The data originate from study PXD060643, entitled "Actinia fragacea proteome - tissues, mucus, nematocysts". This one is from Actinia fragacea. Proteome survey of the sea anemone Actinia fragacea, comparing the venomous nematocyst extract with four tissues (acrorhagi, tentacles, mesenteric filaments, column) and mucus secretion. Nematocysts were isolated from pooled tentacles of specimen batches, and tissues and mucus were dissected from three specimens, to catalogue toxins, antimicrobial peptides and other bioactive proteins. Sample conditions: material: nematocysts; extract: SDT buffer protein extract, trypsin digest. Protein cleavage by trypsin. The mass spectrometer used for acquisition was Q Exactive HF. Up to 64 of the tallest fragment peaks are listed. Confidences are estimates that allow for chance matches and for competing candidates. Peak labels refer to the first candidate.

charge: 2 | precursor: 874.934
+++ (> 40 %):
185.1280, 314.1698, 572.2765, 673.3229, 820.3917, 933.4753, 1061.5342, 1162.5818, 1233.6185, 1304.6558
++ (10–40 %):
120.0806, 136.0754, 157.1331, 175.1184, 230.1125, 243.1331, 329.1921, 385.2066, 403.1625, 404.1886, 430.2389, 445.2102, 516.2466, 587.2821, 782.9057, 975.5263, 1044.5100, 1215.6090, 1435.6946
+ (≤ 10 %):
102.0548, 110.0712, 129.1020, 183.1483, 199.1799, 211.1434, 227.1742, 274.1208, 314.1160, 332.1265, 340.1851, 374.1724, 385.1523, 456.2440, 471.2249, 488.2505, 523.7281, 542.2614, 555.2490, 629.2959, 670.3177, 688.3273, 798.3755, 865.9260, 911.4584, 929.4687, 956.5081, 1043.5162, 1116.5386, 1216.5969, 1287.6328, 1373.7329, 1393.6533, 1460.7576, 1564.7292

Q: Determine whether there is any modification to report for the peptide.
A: No, none to report.

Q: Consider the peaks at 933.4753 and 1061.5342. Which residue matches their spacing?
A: A gap of 128.0589 fits glutamine (Q), residue mass 128.0586.

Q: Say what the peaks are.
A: 102.0548: immonium E | 120.0806: immonium F | 157.1331: a2 | 175.1184: y1 | 185.1280: b2 | 230.1125: TQ internal | 243.1331: LE internal | 274.1208: MAA internal | 314.1160: EMA-H2O internal | 314.1698: b3 | 332.1265: EMA internal | 374.1724: LEM internal | 403.1625: EMAA internal | 404.1886: y4 | 445.2102: b4 | 488.2505: a5 | 516.2466: b5 | 555.2490: y6-NH3 | 572.2765: y6 | 587.2821: b6 | 670.3177: b7-H2O | 673.3229: y7 | 688.3273: b7 | 798.3755: b8-H2O | 820.3917: y8 | 865.9260: precursor-H2O(2+) | 911.4584: b9-H2O | 929.4687: b9 | 933.4753: y9 | 1043.5162: y10-H2O | 1044.5100: y10-NH3 | 1061.5342: y10 | 1162.5818: y11 | 1215.6090: y12-H2O | 1216.5969: y12-NH3 | 1233.6185: y12 | 1287.6328: y13-NH3 | 1304.6558: y13 | 1435.6946: y14 | 1564.7292: y15

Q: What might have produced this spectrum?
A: ALEMAATQLFTPAGGDR
Match probability: 99%

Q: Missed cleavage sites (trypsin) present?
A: No missed cleavages.

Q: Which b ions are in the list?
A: b2, b3, b4, b5, b6, b7 and b9.

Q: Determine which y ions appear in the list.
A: y1, y4, y6, y7, y8, y9, y10, y11, y12, y13, y14 and y15.